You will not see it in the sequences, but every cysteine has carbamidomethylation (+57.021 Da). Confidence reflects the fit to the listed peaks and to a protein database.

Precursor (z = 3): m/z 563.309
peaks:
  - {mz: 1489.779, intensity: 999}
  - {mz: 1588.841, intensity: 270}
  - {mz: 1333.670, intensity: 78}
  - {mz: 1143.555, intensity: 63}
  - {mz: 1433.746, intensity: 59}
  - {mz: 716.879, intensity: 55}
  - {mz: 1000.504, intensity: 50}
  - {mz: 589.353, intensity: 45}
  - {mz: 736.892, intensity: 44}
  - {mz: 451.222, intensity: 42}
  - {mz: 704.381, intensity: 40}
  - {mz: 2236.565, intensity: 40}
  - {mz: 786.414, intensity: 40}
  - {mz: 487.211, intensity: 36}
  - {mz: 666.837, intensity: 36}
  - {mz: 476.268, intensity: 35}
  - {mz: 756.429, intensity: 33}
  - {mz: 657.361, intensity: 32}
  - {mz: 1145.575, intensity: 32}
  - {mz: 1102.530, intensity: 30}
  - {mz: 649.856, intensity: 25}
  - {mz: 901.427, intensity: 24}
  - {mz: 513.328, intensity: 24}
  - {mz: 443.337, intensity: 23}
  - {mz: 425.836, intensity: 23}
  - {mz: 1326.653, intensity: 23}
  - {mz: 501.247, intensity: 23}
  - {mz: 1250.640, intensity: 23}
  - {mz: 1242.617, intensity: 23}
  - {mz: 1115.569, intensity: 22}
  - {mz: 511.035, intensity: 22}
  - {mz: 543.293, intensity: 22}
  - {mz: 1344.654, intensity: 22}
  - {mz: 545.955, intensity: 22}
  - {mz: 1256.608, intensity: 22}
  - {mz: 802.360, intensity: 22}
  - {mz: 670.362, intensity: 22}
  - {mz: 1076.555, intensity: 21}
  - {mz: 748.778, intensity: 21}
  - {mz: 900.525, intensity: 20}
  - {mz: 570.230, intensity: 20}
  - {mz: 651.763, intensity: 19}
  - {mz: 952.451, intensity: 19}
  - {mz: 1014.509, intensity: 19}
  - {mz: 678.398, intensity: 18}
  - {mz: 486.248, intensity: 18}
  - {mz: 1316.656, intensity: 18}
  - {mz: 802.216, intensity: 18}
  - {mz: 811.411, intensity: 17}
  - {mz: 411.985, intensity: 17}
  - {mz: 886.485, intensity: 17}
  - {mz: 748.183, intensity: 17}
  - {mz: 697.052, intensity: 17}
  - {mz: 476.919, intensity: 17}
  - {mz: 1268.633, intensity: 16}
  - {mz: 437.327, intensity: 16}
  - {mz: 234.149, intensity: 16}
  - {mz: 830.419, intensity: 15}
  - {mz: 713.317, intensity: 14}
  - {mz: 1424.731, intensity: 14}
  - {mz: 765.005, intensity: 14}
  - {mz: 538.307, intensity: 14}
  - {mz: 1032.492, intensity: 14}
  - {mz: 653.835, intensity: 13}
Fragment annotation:
234.149  y_2
476.268  y_4
589.353  y_5
704.381  y_6
716.879  y_13(2+)
736.892  y_14-NH3(2+)
756.429  b_8
786.414  y_15-NH3(2+)
1076.555  y_10
1316.656  y_12-NH3
1333.670  y_12
1489.779  y_14
1588.841  y_15
Best candidate: VVGVTRGSVEDLELSK
P(correct): 0.99
Mods: none; Molecular formula: C72H126N20O26; Monoisotopic mass: 1686.9152 Da; Share of listed intensity explained: 58%; Bond coverage: 10 of 15; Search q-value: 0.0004

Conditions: Enzyme: trypsin. Instrument | timsTOF Pro.